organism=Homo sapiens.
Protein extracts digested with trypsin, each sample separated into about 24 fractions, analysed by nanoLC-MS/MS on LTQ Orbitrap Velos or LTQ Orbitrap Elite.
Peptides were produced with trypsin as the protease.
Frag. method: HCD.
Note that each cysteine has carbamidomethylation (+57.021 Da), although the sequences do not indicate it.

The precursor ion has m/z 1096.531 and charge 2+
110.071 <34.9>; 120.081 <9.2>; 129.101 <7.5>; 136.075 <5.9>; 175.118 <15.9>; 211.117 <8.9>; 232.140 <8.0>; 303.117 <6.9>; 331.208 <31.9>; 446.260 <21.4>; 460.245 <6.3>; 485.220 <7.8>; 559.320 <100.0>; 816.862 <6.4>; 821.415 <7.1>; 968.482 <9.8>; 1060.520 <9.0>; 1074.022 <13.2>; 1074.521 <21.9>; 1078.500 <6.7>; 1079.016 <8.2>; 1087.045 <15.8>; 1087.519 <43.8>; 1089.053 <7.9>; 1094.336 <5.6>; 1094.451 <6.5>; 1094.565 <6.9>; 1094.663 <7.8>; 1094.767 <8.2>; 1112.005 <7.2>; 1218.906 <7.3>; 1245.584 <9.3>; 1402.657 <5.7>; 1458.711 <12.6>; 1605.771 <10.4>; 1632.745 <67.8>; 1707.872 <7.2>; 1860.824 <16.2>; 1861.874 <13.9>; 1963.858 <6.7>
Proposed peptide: AREQTFGGVNYFFDVEVGR via the M+1 peak
Probability correct: 0.90
Not ruled out: n/a
Formula: C99H143N27O30 | Intensity explained: 59% | Cleavages seen: 11 of 18 | From protein: Cystatin-S (CST4, P01036) | Residues the ladder does not order: A1-T5, G7-V9, F13-D14
Annotation: immonium F at 120.08 | immonium Y at 136.08 | y1 at 175.12 | b2-NH3 at 211.12 | y2 at 232.14 | y3 at 331.21 | y4 at 460.25 | y5 at 559.32 | b14(2+) at 816.86 | y7 at 821.42 | y8 at 968.48 | b10 at 1060.52 | p-NH3(2+) at 1087.52 | y10 at 1245.58 | y13 at 1458.71 | y14 at 1605.77 | b14 at 1632.75